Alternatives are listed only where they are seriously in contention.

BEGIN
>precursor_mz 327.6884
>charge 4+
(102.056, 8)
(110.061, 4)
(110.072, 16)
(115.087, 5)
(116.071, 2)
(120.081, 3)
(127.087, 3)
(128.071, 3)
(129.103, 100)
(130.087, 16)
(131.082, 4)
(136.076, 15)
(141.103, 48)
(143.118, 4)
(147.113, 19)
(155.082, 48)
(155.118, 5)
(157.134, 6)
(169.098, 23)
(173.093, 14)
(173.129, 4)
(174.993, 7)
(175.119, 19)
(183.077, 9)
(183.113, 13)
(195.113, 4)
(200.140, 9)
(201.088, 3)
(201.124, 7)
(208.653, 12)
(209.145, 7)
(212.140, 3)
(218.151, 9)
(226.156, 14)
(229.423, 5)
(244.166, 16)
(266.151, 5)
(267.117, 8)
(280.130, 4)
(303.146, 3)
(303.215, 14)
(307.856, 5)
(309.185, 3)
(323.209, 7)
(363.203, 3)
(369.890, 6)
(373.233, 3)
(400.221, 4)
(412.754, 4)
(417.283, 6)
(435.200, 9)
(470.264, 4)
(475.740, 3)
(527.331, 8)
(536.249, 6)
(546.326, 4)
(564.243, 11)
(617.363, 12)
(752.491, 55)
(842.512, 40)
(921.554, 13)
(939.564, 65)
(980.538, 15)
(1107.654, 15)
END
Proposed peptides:
* EAPAPPKAEAKAK (0.99)
Modifications: none
Mass error: -0.0 ppm
Intensity explained: 48%
Backbone bonds with an ion: 9 of 12
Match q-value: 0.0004
From protein: Large ribosomal subunit protein uL23 (Rpl23a, P62751)
Precursor neutral mass: 1306.724 Da
Order taken from the database: E1-A2, P3-A4, A10-K11
Interpreted peaks: a1 102.056; y1-H2O 129.103; y1-NH3 130.087; y1 147.113; a2 173.093; b2-H2O 183.077; y2-H2O 200.140; b2 201.088; y2-NH3 201.124; y4 2+ 209.145; y2 218.151; int PAP 266.151; b3-H2O 280.130; y6 2+ 309.185; int PPK 323.209; int PAPP 363.203; y11 3+ 369.890; y7 2+ 373.233; int KAEA 400.221; y8-H2O 2+ 412.754; y4 417.283; y5 546.326; y6 617.363; y8 842.512; y9-H2O 921.554; y9 939.564; y11 1107.654

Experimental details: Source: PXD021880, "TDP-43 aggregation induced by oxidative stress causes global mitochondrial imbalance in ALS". The sample was prepared from Mus musculus. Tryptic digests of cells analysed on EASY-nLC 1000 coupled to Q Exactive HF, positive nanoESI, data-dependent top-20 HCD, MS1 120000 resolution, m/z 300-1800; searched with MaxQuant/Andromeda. Cleaved with trypsin. These spectra were measured on Q Exactive HF. Charge deconvolution was applied to those fragments whose charge was readable.